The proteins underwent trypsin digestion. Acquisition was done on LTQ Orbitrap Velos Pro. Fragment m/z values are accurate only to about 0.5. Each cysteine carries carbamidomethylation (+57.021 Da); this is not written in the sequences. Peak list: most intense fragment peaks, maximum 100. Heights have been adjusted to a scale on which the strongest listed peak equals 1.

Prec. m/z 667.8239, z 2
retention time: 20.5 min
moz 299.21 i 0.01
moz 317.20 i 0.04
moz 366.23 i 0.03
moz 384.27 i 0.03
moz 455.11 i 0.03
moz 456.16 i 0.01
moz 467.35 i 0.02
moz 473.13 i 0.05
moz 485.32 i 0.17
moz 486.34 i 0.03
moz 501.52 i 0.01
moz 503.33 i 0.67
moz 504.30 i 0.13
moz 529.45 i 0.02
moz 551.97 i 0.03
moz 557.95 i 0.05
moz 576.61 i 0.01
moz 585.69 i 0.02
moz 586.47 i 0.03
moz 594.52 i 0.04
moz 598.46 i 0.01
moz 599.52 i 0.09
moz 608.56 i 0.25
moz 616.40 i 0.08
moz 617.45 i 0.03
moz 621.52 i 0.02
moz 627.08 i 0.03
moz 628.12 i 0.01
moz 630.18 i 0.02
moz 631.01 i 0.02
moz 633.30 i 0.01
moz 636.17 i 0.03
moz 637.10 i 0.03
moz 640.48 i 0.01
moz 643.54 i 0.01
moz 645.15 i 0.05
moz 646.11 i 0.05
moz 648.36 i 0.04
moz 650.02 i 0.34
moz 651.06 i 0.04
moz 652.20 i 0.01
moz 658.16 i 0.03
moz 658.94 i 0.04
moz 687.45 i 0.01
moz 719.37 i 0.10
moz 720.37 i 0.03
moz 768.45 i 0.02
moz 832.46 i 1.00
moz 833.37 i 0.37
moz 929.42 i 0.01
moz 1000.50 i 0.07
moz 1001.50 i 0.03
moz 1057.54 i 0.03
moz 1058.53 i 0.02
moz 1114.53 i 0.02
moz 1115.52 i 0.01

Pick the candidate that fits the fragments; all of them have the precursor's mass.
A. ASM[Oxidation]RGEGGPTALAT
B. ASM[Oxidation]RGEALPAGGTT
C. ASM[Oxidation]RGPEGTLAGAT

It's B: ASM[Oxidation]RGEALPAGGTT. Matched b and y ions stand at 4 for A, 13 for B and 3 for C.

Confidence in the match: very high, 99%
Labelled peaks: 832.46 -> b8 | 503.33 -> y6 | 833.37 -> b8 isotope | 608.56 -> b13^2+ | 485.32 -> y6-H2O | 504.30 -> y6 isotope | 719.37 -> b7 | 599.52 -> b13-H2O^2+ | 616.40 -> y7 | 1000.50 -> b10 | 648.36 -> b6 | 658.94 -> p-H2O^2+ | 317.20 -> y4-H2O | 1001.50 -> b10 isotope | 617.45 -> y7 isotope | 486.34 -> y6-H2O isotope | 720.37 -> b7 isotope | 1057.54 -> b11 | 1114.53 -> b12 | 1058.53 -> b11 isotope | 1115.52 -> b12 isotope